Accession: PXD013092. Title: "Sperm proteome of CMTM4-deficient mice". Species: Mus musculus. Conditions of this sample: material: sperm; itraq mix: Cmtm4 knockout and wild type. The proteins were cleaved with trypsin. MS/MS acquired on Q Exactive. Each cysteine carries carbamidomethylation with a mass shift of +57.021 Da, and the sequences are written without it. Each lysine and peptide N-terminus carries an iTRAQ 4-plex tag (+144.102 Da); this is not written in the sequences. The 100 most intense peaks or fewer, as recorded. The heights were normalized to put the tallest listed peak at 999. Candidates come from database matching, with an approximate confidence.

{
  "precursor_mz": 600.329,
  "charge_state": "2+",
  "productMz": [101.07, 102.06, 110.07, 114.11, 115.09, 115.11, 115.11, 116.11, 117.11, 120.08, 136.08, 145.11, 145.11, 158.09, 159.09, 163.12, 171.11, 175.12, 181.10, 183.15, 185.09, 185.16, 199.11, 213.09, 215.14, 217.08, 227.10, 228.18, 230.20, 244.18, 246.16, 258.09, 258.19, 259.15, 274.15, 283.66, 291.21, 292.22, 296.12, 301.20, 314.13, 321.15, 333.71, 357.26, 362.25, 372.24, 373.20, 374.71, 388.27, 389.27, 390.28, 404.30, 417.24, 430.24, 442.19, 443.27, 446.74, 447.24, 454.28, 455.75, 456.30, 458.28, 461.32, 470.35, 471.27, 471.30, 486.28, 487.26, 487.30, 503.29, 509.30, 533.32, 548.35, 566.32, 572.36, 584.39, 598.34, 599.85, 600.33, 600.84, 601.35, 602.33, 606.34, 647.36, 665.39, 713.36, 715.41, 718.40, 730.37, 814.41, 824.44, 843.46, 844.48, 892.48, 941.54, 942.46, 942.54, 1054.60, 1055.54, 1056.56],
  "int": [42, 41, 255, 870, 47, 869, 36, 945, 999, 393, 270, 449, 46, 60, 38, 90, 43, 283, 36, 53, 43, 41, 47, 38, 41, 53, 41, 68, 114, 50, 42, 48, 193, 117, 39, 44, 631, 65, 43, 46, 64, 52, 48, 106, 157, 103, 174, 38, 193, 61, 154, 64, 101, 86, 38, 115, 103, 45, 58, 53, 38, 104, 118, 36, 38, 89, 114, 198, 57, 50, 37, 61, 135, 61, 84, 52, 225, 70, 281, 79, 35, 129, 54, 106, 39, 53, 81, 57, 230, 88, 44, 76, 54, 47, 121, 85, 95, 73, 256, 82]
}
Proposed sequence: LQTDLFYR
Estimated probability: 99%
Mods: only the fixed ones | Calculated monoisotopic mass: 1198.6468 Da | Share of listed intensity explained: 50% | Cleavages seen: 6 of 7 | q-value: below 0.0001 | Measured neutral mass: 1198.643 Da | Stretches of unproven order: F6-Y7
Ions assigned:
Imm-Q	101.07
reporter	114.11
reporter	115.11
reporter	115.11
reporter	116.11
reporter	117.11
Imm-F	120.08
Imm-Y	136.08
cleaved tag	145.11
y1-NH3	158.09
y1	175.12
a1	230.20
b1	258.19
y2-NH3	321.15
b3	487.30
y4	598.34
precursor^2	600.33
b4	602.33
y5	713.36
b5	715.41
y6	814.41
y7	942.46